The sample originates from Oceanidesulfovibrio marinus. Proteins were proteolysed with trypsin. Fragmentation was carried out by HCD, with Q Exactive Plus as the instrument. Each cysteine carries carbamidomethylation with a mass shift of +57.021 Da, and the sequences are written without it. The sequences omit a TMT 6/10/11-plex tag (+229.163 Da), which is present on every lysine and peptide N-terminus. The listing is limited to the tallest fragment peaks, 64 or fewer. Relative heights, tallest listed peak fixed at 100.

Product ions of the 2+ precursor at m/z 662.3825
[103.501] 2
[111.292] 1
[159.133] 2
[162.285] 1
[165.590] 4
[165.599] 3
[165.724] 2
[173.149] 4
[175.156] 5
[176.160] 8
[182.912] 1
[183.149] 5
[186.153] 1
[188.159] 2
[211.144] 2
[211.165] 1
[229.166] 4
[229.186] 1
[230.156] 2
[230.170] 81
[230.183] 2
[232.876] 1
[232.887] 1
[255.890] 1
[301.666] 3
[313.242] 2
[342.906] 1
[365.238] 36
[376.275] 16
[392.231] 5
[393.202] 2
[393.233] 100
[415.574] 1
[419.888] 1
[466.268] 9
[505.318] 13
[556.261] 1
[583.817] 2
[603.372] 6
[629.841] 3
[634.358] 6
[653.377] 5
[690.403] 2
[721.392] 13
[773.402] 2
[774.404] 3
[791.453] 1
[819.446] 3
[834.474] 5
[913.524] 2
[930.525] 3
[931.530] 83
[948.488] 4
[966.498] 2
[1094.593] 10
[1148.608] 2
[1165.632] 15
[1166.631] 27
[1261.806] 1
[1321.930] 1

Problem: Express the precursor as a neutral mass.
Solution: A neutral mass of 1322.750 Da follows from (m/z − 1.00728) × 2.

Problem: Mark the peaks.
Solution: 376.275 (y1); 505.318 (y2); 634.358 (y3); 721.392 (y4); 834.474 (y5); 931.530 (y6); 466.268 (y6^2); 393.233 (b1); 603.372 (b3); 690.403 (b4); 819.446 (b5); 948.488 (b6); 913.524 (y6-H2O); 365.238 (a1); 791.453 (a5); 653.377 (p-H2O^2); 183.149 (internal PL-CO); 211.144 (internal PL); 556.261 (internal PLSEE); 230.170 (whole tag)

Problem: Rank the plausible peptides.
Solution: YPLSEEK [0.99]

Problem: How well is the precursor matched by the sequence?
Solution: The theoretical m/z is 662.3817, which gives an error of +1.3 ppm.

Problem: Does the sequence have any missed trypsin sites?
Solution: Zero.